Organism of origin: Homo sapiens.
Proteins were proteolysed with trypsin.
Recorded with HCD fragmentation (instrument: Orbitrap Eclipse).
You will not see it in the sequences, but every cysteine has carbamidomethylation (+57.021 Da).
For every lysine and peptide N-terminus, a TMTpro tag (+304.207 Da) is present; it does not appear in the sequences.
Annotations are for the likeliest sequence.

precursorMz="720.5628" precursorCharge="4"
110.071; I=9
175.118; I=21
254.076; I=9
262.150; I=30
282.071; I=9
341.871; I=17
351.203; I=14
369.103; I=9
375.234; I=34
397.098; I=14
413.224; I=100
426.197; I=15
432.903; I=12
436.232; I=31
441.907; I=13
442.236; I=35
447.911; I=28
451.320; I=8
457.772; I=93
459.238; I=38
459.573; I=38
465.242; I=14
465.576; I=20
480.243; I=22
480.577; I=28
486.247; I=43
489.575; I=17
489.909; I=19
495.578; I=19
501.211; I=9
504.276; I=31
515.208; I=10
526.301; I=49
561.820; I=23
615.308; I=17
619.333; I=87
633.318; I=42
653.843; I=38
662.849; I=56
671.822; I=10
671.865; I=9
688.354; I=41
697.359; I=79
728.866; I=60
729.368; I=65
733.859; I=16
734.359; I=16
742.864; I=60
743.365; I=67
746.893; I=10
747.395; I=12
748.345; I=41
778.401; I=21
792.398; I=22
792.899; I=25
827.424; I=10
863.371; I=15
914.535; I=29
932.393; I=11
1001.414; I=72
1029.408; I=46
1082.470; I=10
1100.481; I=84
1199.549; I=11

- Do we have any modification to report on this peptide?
  Affirmative: phosphorylation on S13 and phosphorylation on S14.

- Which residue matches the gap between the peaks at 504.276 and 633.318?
  It works out to 129.042, which fits glutamate (E) (residue mass 129.043).

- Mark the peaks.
  175.118,y1
262.150,y2
375.234,y3
504.276,y4
633.318,y5
748.345,y6
863.371,y7
914.535,b5
457.772,b5 2+
526.301,b6 2+
351.203,b6 3+
561.820,b7 2+
619.333,b8 2+
413.224,b8 3+
662.849,b9 2+
442.236,b9 3+
742.864,b10 2+
495.578,b10 3+
792.398,b11 2+
615.308,y5-H2O
932.393,y8-H3PO4
653.843,b9-H2O 2+
733.859,b10-H2O 2+
110.071,imm(H)
734.359,b10-H2O 2+ M+1
743.365,b10 2+ M+1
792.899,b11 2+ M+1

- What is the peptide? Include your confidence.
  RLPQDHADSCVVS(ph)S(ph)DDEELSR (99%)

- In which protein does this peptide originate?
  E3 ubiquitin-protein ligase RNF4 (RNF4, P78317), residues 82 to 102.

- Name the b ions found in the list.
  b5, b6, b7, b8, b9, b10 and b11.

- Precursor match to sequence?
  Against the calculated m/z of 720.5614, the error is +1.9 ppm.

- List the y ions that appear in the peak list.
  y1, y2, y3, y4, y5, y6 and y7.